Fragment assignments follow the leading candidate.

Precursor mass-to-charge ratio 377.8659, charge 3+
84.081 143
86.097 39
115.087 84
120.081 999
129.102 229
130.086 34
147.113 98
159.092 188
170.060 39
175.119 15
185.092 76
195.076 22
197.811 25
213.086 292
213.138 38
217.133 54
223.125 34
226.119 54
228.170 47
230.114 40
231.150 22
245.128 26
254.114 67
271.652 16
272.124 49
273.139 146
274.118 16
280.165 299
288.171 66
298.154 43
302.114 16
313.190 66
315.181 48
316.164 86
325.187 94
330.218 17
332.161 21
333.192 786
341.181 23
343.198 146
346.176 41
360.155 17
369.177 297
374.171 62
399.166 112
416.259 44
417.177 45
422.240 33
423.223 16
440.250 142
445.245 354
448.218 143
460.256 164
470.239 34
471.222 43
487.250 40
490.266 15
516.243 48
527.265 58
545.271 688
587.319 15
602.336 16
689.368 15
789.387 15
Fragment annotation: y1 +K = 147.113 | y2 +W = 333.192 | y3 +D = 448.218 | y4 +P = 545.271 | y4²⁺ = 273.139 | y6 +PF = 789.387 | b2 +VK = 228.170 | b3 +D = 343.198 | b4 +P = 440.250 | b5 +F = 587.319 | y1-H2O = 129.102 | y1-NH3 = 130.086 | y2-H2O = 315.181 | y2-NH3 = 316.164 | y4-H2O = 527.265 | b3-H2O = 325.187 | b4-H2O = 422.240 | b4-NH3 = 423.223 | int DP-CO = 185.092 | int DP = 213.086 | int PF-CO = 217.133 | int PF = 245.128 | int DW-CO = 274.118 | int DW = 302.114 | int KDP = 341.181 | int DPF = 360.155 | int PDW = 399.166 | immonium K-NH3 = 84.081 | immonium F = 120.081 | immonium W = 159.092
Proposed sequence: VKDPFPDWK
Certainty: 99%
Not ruled out: nothing close
Molecular formula: C55H78N12O14 | Monoisotopic mass: 1130.5760 Da | Intensity explained: 68% | Order not fixed by the main ion series: V1-K2

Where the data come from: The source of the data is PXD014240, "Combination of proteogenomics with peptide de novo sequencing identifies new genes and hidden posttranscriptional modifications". Origin (species): Sordaria macrospora. Sample conditions: strain: R19027 (wild type); genotype: wild type; genome: PRJNA391581; material: mycelium; time: 7 days; medium: BMM liquid medium; method: trypsin digestion, pH 8. Protease: trypsin.